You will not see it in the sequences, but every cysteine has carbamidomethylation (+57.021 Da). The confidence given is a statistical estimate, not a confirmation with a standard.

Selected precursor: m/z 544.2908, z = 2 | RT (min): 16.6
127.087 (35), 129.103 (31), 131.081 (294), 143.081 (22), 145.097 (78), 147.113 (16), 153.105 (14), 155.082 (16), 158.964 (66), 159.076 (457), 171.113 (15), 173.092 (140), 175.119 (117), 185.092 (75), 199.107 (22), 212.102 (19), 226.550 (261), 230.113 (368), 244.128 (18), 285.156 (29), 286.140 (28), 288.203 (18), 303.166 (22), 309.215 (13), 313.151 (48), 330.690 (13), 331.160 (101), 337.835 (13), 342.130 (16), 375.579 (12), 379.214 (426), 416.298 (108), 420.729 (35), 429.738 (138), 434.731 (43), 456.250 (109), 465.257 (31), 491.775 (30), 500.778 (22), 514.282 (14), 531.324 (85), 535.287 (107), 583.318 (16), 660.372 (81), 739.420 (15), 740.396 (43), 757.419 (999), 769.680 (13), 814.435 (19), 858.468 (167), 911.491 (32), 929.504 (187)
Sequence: SAATPEDKIR, very strong, 99%
Modified residues: none | Calculated monoisotopic mass: 1086.5669 Da | Precursor error: +0.1 ppm | Bonds covered: 9 of 9 | Source protein: glutathione transferase (FOMPIDRAFT_145952, S8EYW8) | Position in protein: 92-101 | Specificity: one end was not made by the enzyme | Order taken from the database: none
Peaks accounted for:
  175.119 y1
  288.203 y2
  416.298 y3
  531.324 y4
  660.372 y5
  330.690 y5²⁺
  757.419 y6
  379.214 y6²⁺
  858.468 y7
  429.738 y7²⁺
  929.504 y8
  465.257 y8²⁺
  500.778 y9²⁺
  159.076 b2
  230.113 b3
  331.160 b4
  740.396 y6-NH3
  420.729 y7-H2O²⁺
  911.491 y8-H2O
  456.250 y8-H2O²⁺
  212.102 b3-H2O
  313.151 b4-H2O
  131.081 a2
  303.166 a4
  535.287 precursor-H2O²⁺
  143.081 int AA
  145.097 int AT-CO
  155.082 int AT-H2O
  171.113 int TP-CO
  173.092 int AT
  199.107 int TP
  244.128 int DK
  342.130 int PED

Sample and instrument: The sample was taken from Fomitopsis pinicola. enzyme=trypsin. Instrument used: Orbitrap Exploris 480.